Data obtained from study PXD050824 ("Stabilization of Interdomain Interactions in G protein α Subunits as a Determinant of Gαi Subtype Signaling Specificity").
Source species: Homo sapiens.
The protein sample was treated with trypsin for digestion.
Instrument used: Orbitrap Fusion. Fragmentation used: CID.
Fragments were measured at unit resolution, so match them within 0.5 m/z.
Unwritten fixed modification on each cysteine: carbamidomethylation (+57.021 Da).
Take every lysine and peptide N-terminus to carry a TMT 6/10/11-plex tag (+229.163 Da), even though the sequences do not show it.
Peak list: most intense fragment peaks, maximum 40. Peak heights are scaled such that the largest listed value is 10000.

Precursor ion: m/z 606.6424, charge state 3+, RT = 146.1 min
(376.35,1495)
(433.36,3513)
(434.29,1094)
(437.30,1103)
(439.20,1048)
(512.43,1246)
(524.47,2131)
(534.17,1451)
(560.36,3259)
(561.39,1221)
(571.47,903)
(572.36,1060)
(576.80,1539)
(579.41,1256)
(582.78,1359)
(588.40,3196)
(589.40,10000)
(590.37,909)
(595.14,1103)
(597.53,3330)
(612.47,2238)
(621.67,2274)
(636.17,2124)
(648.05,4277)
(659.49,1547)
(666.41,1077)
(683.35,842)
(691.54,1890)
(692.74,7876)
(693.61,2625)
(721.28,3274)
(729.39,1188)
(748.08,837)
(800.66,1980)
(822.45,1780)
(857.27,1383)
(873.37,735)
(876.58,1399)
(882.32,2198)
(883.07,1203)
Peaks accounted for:
437.30 → y(3) +MMR
595.14 → y(5) +AS
666.41 → y(6) +A
729.39 → b(5)
876.58 → b(6) +F
512.43 → b(7)^2 +F
576.80 → b(8)^2 +E
612.47 → b(9)^2 +A
648.05 → b(10)^2 +A
691.54 → b(11)^2 +S
822.45 → b(13)^2 +MM
748.08 → b(12)-H2O^2
Best hit: DISLAFFEAASMMR
Estimated confidence: fairly confident
PTMs: only the fixed ones
Chemical formula: C78[13C]4H129N18[15N]O23S2
Precursor mass error: -0.1 ppm
Matched intensity: 23%
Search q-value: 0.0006
From protein: Tyrosine-protein kinase JAK1 (JAK1, P23458)
Stretches of unproven order: D1-A5